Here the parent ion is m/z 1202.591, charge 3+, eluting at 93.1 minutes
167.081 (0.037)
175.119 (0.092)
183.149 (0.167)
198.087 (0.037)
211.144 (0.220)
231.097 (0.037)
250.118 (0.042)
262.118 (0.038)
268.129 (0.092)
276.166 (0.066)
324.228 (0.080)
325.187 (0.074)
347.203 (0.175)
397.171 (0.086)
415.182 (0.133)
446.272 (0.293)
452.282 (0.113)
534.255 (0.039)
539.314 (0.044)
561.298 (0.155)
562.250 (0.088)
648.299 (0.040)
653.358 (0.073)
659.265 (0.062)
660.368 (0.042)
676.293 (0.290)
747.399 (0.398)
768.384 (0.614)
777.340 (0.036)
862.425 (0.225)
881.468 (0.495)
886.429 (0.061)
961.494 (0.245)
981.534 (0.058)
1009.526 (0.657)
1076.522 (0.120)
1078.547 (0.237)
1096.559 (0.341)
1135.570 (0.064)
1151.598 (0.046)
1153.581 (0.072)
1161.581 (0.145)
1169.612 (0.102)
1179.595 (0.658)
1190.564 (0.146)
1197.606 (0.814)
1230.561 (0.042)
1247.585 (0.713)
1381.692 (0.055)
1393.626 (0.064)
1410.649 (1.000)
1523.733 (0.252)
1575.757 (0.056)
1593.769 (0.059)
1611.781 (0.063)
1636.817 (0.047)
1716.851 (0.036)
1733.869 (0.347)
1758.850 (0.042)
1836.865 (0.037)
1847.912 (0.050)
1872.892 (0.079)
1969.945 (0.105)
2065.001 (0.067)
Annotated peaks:
y1 +R	175.119
y2 +T	276.166
y3 +A	347.203
y4 +V	446.272
y5 +D	561.298
y6 +V	660.368
y7 +S	747.399
y8 +D	862.425
y9 +V	961.494
y10 +D	1076.522
y11 +N	1190.564
y12 +G	1247.585
y13 +Y	1410.649
y14 +I	1523.733
y15 +L	1636.817
y16 +P	1733.869
y17 +N	1847.912
b1 +(tmtpro)-F	452.282
b2 +S	539.314
b3 +N	653.358
b4 +D	768.384
b5 +L	881.468
b6 +Q	1009.526
b7 +S	1096.559
b8 +T	1197.606
b10 +PS	1381.692
b12 +TE	1611.781
b13 +F	1758.850
b14 +N	1872.892
b15 +P	1969.945
y12-NH3	1230.561
y13-NH3	1393.626
y16-NH3	1716.851
b7-H2O	1078.547
b8-H2O	1179.595
b12-H2O	1593.769
b16-H2O	2065.001
a6	981.534
a8	1169.612
int. PL-CO	183.149
int. PL	211.144
int. TE	231.097
int. FN	262.118
int. PLI	324.228
int. NPL	325.187
int. PSTE	415.182
int. PSTEF	562.250
int. PSTEFN	676.293
Peptide matches:
#1 (tmtpro)-FSNDLQSTPSTEFNPLIYGNDVDSVDVATR | 0.99
Mods: a TMTpro tag on the N-terminus
Backbone bonds with an ion: 27 of 29
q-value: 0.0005
Measured neutral mass: 3604.751 Da
Order not fixed by the main ion series: P9-S10, T11-E12

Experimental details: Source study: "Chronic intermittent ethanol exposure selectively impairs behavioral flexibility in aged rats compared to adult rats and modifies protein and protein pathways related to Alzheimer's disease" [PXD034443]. Taxon: Rattus norvegicus. The sample: material: hippocampus; time: aged (70 weeks old at start); tmt mix: ethanol gavage and water gavage rats; fraction: 19. The digest was prepared with trypsin. Acquisition instrument: Q Exactive HF.